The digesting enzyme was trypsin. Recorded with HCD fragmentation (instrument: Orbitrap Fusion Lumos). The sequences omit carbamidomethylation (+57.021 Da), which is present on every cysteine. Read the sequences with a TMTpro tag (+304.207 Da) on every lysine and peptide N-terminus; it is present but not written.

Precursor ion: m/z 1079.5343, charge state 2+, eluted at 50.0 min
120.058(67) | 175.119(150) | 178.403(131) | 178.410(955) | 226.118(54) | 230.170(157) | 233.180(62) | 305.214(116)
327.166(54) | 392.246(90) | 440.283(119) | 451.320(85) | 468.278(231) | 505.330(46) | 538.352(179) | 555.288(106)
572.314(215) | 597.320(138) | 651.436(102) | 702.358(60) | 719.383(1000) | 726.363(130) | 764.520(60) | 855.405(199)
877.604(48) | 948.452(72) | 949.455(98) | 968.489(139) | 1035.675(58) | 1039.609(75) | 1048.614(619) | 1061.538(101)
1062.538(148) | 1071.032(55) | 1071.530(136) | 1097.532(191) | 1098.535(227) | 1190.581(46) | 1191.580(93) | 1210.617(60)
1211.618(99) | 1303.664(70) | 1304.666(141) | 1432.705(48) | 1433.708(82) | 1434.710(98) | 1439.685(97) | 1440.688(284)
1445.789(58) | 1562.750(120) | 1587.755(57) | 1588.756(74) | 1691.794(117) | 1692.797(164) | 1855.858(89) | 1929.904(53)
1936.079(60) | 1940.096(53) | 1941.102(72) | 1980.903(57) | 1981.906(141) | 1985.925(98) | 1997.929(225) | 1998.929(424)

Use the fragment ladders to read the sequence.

With m/z 1079.5343 and charge 2+, the precursor has a neutral mass of 2157.054 Da.

From a start of water plus a proton (19.018), the y ions read from the C-terminal end:
y1 175.119: +156.101 = R
y? 572.314: +397.195 = residues left unassigned
y? 719.383: +147.069 = F
y? 948.452: +229.069 = a gap, perhaps D + N
y? 1061.538: +113.086 = L/I
y? 1190.581: +129.043 = E
y? 1303.664: +113.083 = L/I
y? 1432.705: +129.041 = E
How far from the last y ion to MH+? 725.36 = residues left unassigned

b series, read from the N-terminus, starting from a proton (1.007):
b1 468.278: +467.271 = Y with the terminal +304.21
b2 597.320: +129.042 = E
b3 726.363: +129.043 = E
b4 855.405: +129.042 = E
b5 968.489: +113.084 = L/I
b6 1097.532: +129.043 = E
b7 1210.617: +113.085 = L/I
b9 1439.685: +229.068 = a gap, perhaps D + N

Partial sequence: YEEELEL[229.068]F[397.195]R. Leu and Ile weigh the same, so both are written L.

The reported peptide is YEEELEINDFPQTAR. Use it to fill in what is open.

The gap of 229.068 is ND, calculated 229.070.
The gap of 397.195 is PQTA, calculated 397.196.
The peptide's calculated mass is 2157.055 Da.

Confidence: near certain
Peak labels: 175.119: y1; 572.314: y5; 719.383: y6; 948.452: y8; 1061.538: y9; 1190.581: y10; 1303.664: y11; 1432.705: y12; 468.278: b1; 597.320: b2; 726.363: b3; 855.405: b4; 968.489: b5; 1097.532: b6; 1210.617: b7; 1439.685: b9; 555.288: y5-NH3; 702.358: y6-NH3; 440.283: a1; 327.166: internal PQT; 305.214: cleaved tag; 1098.535: b6 13C; 1433.708: y12 13C; 1434.710: y12 13C2